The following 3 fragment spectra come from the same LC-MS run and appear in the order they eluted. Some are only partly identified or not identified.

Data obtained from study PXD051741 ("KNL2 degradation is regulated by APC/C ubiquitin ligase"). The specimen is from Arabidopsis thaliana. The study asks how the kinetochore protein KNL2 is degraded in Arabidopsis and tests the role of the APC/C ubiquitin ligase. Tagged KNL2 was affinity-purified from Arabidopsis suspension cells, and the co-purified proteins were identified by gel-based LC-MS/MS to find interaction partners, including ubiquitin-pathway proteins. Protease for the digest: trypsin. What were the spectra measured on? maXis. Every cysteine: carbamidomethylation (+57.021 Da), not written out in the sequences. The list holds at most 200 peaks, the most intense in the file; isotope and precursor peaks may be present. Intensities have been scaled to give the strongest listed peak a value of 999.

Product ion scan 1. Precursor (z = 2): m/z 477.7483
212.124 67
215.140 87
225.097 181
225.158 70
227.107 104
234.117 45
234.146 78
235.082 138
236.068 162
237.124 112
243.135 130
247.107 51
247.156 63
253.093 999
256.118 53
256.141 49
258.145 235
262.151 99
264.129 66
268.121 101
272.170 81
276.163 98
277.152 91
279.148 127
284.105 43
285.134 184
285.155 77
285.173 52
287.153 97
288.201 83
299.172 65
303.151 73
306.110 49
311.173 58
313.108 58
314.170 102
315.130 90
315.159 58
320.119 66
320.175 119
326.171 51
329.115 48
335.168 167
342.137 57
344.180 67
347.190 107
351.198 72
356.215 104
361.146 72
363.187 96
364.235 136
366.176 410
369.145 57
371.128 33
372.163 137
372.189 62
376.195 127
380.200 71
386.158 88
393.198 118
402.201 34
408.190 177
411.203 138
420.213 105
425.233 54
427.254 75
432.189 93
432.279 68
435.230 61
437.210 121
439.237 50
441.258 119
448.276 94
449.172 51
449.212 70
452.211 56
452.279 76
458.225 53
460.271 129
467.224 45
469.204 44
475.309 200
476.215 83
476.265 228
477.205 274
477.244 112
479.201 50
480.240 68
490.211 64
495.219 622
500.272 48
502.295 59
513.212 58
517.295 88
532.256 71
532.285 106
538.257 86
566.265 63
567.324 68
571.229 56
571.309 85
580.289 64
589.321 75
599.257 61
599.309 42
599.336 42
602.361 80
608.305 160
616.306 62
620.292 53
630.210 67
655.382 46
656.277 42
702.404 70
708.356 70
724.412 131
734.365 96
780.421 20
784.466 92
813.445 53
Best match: unidentified

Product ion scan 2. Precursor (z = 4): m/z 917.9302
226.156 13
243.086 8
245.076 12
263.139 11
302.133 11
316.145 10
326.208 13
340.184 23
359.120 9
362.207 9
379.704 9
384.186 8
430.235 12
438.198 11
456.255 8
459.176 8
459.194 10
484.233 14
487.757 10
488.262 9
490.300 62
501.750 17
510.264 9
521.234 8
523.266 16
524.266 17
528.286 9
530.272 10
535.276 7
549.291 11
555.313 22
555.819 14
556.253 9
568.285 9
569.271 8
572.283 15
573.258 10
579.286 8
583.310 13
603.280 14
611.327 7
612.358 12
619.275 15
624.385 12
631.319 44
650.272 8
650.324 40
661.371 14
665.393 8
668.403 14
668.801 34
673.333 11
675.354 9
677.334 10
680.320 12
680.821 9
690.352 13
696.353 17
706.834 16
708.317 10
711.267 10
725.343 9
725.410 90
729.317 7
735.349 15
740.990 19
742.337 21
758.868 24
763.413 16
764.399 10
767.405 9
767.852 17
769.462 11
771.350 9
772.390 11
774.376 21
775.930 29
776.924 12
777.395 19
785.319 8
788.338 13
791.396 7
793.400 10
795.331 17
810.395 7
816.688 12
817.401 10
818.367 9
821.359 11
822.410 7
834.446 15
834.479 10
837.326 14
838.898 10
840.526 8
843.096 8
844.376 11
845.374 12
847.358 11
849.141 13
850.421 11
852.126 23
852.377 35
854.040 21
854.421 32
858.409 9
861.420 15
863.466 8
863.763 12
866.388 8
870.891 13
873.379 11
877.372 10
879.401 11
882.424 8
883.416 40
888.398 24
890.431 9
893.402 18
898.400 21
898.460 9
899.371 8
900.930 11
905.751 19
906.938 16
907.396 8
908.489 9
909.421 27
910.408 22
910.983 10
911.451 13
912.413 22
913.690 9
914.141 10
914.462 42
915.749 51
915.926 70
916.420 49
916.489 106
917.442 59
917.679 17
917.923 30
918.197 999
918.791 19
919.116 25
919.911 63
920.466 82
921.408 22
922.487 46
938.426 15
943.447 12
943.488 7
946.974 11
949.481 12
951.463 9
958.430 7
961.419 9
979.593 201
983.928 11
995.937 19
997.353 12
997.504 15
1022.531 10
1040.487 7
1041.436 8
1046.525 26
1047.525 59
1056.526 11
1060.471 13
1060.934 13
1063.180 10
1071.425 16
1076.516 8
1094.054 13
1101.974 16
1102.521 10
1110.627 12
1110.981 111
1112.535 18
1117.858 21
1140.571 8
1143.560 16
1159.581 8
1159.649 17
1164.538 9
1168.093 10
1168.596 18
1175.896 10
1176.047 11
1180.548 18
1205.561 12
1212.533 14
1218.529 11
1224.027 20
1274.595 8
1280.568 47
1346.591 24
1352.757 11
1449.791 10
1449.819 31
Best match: unknown

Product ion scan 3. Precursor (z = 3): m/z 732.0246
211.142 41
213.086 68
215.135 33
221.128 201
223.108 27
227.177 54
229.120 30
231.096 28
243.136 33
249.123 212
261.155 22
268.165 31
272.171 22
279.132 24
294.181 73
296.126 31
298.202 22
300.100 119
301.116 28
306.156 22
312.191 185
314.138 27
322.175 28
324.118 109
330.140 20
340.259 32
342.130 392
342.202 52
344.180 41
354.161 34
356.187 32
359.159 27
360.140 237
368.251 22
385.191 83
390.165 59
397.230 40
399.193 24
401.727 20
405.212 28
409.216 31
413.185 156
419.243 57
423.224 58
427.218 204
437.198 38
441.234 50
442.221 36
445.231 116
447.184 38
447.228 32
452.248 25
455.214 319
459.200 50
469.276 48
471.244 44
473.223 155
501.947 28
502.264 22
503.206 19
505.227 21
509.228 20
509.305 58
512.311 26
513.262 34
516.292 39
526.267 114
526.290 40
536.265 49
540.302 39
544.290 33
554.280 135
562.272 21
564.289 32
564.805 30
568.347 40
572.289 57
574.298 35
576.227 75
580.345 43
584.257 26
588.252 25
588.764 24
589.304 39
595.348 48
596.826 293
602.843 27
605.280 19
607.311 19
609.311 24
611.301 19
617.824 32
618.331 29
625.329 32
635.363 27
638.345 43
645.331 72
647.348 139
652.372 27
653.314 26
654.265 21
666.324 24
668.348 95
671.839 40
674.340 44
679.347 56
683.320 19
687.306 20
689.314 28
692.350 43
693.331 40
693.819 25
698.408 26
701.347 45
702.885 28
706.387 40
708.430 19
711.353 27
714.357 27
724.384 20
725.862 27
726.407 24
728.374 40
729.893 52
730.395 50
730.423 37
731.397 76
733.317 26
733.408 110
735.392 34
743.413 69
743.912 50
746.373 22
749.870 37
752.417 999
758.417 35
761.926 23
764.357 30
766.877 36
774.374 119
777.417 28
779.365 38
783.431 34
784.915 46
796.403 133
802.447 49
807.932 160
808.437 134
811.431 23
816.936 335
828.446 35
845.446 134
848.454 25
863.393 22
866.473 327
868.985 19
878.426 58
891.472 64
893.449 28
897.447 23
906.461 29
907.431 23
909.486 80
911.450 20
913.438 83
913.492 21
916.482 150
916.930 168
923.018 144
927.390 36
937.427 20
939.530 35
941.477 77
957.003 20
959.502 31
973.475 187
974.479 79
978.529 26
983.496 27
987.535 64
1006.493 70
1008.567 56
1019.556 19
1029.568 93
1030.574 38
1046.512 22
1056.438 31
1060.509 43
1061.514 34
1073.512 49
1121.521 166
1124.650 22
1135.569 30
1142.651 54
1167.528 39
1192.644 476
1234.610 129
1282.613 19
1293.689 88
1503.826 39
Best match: none found
Part of the spectrum fits: ILLDDGTSNILMR/2 at m/z 730.89, with 227.177 is b2, 340.259 is b3, 419.243 is y3, 891.472 is y8, 1006.493 is y9, 1121.521 is y10, 1234.610 is y11